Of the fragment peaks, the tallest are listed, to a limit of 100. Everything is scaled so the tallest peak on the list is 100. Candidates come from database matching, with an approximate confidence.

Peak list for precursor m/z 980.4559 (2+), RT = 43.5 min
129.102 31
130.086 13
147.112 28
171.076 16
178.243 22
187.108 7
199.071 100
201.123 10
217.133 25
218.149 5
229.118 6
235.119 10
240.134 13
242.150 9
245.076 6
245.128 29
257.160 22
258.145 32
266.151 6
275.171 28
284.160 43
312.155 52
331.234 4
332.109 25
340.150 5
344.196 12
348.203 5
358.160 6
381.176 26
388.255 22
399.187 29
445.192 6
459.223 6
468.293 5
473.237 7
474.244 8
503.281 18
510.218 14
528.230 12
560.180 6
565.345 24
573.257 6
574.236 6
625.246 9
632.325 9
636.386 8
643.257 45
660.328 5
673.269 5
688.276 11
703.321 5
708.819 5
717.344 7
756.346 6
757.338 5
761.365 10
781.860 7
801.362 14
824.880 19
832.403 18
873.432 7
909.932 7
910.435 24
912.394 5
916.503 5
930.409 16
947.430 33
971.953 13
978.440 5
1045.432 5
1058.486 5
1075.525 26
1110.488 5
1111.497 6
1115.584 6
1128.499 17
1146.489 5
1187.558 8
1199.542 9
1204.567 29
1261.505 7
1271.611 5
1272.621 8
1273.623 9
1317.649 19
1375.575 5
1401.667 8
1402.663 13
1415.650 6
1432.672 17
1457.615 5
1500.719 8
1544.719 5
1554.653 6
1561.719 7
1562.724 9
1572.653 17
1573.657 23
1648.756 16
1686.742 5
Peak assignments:
y1 147.11
y2 275.17
y3 388.26
y4 503.28
y5 632.33
y6 761.37
y7 832.40
y8 947.43
y9 1075.53
y10 1204.57
y11 1317.65
y12 1432.67
y13 1561.72
y14 1648.76
y14²⁺ 824.88
y16²⁺ 909.93
b2 199.07
b3 312.16
b4 399.19
b5 528.23
b6 643.26
b7 756.35
b10 1128.50
b11 1199.54
b13 1457.62
b14 1572.65
y1-H2O 129.10
y1-NH3 130.09
y2-H2O 257.16
y2-NH3 258.15
y8-NH3 930.41
y12-NH3 1415.65
b4-H2O 381.18
b5-H2O 510.22
b6-H2O 625.25
b10-H2O 1110.49
b14-H2O 1554.65
a2 171.08
a3 284.16
internal-LS 201.12
internal-DL 229.12
internal-LQ 242.15
internal-ED 245.08
internal-SED 332.11
internal-EDL-H2O 340.15
internal-EDL 358.16
internal-LSED 445.19
b10-H2O isotope 1111.50
y13 isotope 1562.72
b14 isotope 1573.66
Match: (+26.02)-DGLSEDLEKDAEEDLQK 90%
Precursor error: +0.8 ppm | Explained intensity: 68% | Bond coverage: 16 of 16 | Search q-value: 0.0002 | Organism: Prevotella intermedia

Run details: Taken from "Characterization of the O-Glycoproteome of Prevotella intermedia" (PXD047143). The analysed material came from Prevotella intermedia ATCC 25611 = DSM 20706. Conditions of this sample: strain: ATCC 25611. The digestion used trypsin. Instrument: Orbitrap Fusion Lumos, HCD.